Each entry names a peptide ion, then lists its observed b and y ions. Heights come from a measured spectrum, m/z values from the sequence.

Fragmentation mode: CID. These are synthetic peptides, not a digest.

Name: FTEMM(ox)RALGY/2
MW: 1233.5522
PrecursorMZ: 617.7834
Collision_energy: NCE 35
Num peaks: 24
182.081 8 y1
239.103 45 y2
249.123 11 b2
352.187 13 y3
378.166 7 b3
406.675 3 b6 2+
423.224 4 y4
429.204 3 y7 2+
442.194 13 b7 2+
493.725 10 y8 2+
498.736 61 b8 2+
509.206 6 b4
527.246 60 b9 2+
544.249 8 y9 2+
579.325 16 y5
656.242 4 b5
726.360 19 y6
812.343 10 b6
857.401 28 y7
883.380 40 b7
986.443 39 y8
996.464 100 b8
1053.486 16 b9
1087.491 3 y9

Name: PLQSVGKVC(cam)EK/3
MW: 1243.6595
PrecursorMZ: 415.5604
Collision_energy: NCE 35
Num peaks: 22
147.113 2 y1
211.144 11 b2
268.131 3 y4 2+
332.178 3 y5 2+
339.203 8 b3
360.689 12 y6 2+
405.248 4 b8 2+
410.223 8 y7 2+
426.235 5 b4
436.186 9 y3
453.739 21 y8 2+
517.769 87 y9 2+
525.303 2 b5
535.254 16 y4
549.784 4 b10 2+
574.311 100 y10 2+
582.325 3 b6
663.349 2 y5
710.420 1 b7
720.371 10 y6
819.439 2 y7
906.471 3 y8

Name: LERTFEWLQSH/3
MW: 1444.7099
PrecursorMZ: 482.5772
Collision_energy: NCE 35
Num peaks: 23
156.077 17 y1
186.087 2 y3 2+
243.134 73 b2
250.645 2 b4 2+
324.179 10 b5 2+
335.669 58 y5 2+
371.167 75 y3
388.701 60 b6 2+
399.235 12 b3
400.190 10 y6 2+
473.725 33 y7 2+
500.283 10 b4
524.248 29 y8 2+
538.282 58 b8 2+
602.311 33 b9 2+
645.828 8 b10 2+
647.351 29 b5
666.820 44 y10 2+
670.331 100 y5
776.394 90 b6
799.373 10 y6
946.442 4 y7
962.473 29 b7

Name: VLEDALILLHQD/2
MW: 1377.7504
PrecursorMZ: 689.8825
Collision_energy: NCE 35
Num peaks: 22
213.160 2 b2
262.103 11 y2
342.202 3 b3
399.162 84 y3
457.229 4 b4
512.246 43 y4
528.266 10 b5
559.334 21 b10 2+
583.806 4 y10 2+
623.364 24 b11 2+
625.330 100 y5
640.348 8 y11 2+
641.350 36 b6
738.414 37 y6
754.435 57 b7
851.499 20 y7
867.519 51 b8
922.536 6 y8
980.603 87 b9
1037.563 9 y9
1117.662 41 b10
1166.605 15 y10

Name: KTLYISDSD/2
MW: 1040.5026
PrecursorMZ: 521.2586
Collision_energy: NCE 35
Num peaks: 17
221.077 12 y2
230.150 2 b2
336.104 4 y3
343.234 7 b3
353.710 2 b6 2+
411.224 1 b7 2+
423.136 48 y4
454.740 12 b8 2+
506.297 25 b4
536.220 17 y5
619.381 100 b5
699.283 12 y6
706.413 9 b6
812.367 2 y7
821.440 12 b7
908.472 15 b8
913.415 3 y8

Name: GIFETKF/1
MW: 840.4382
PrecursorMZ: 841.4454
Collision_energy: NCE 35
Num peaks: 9
294.181 15 y2
318.181 13 b3
395.229 35 y3
447.224 20 b4
524.271 8 y4
548.271 100 b5
671.340 30 y5
676.366 52 b6
784.424 1 y6

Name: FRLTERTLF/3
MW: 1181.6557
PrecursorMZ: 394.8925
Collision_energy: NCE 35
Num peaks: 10
166.086 16 y1
259.658 1 b4 2+
324.179 2 b5 2+
380.218 2 y3
383.708 1 y6 2+
402.230 1 b6 2+
452.754 2 b7 2+
509.296 100 b8 2+
536.319 2 y4
665.362 1 y5